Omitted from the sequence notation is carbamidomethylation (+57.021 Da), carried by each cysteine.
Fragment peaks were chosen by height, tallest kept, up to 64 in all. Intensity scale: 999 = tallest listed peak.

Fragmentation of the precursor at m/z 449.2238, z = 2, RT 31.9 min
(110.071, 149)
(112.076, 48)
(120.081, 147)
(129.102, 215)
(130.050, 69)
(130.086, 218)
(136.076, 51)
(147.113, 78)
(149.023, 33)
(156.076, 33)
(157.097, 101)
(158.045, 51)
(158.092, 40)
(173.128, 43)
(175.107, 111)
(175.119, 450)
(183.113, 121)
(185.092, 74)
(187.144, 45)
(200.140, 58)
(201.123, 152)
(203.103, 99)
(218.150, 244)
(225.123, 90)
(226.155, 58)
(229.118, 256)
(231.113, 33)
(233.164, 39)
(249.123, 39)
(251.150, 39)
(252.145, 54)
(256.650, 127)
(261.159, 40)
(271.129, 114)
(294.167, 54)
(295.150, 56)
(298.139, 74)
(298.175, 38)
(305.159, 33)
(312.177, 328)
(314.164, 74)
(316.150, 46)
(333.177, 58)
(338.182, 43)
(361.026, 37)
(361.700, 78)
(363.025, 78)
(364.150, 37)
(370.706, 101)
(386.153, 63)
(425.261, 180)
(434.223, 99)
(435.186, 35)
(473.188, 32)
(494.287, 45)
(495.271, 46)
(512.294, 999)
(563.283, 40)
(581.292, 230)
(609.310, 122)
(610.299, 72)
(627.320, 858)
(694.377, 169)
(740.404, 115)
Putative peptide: (+42.01)-DLDSLHR 99%
Calculated monoisotopic mass: 896.4352 Da | Share of listed intensity explained: 65% | Bond coverage: 6 of 6 | Taxon: Homo sapiens | Measured neutral mass: 896.433 Da
Peak assignments: H immonium (110.071), a1 (130.050), b1 (158.045), y1-NH3 (158.092), SL-CO internal (173.128), y1 (175.119), SL-H2O internal (183.113), SL internal (201.123), LD internal (229.118), LH internal (251.150), y4^2 (256.650), b2 (271.129), y2-H2O (294.167), y2-NH3 (295.150), LDS-H2O internal (298.139), y5-H2O^2 (305.159), y2 (312.177), y5^2 (314.164), LDS internal (316.150), SLH internal (338.182), y6-H2O^2 (361.700), y6^2 (370.706), b3 (386.153), y3 (425.261), b4 (473.188), y4-H2O (494.287), y4-NH3 (495.271), y4 (512.294), y5-H2O (609.310), y5-NH3 (610.299), y5 (627.320), y6 (740.404)

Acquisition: Sampled organism(s): Homo sapiens. Proteolytic enzyme: trypsin. The peptide ions were fragmented by HCD.